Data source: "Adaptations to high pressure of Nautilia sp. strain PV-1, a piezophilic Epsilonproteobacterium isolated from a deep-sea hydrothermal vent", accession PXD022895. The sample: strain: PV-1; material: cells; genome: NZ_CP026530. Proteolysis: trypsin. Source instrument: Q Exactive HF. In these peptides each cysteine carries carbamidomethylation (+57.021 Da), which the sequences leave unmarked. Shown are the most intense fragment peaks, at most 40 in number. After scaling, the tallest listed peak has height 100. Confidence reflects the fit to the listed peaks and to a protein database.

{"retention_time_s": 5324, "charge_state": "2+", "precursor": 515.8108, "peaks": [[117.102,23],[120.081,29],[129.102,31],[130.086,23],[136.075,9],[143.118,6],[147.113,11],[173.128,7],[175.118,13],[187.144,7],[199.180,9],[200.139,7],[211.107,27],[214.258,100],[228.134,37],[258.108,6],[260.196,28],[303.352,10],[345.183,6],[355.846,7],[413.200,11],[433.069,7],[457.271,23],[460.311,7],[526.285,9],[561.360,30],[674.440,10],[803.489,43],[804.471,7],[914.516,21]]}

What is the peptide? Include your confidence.
VQEITSIIK - 99%

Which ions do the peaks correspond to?
y1 147.113; y2 260.196; y4 460.311; y5 561.360; y6 674.440; y7 803.489; b2 228.134; y1-H2O 129.102; y1-NH3 130.086; y8-NH3 914.516; y8-H2O++ 457.271; b2-NH3 211.107; a2 200.139; internal QE 258.108

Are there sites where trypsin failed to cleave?
Zero.

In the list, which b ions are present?
b2.

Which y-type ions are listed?
y1, y2, y4, y5, y6 and y7.

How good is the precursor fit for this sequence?
The calculated value is m/z 515.8108, and the resulting error is 0.0 ppm.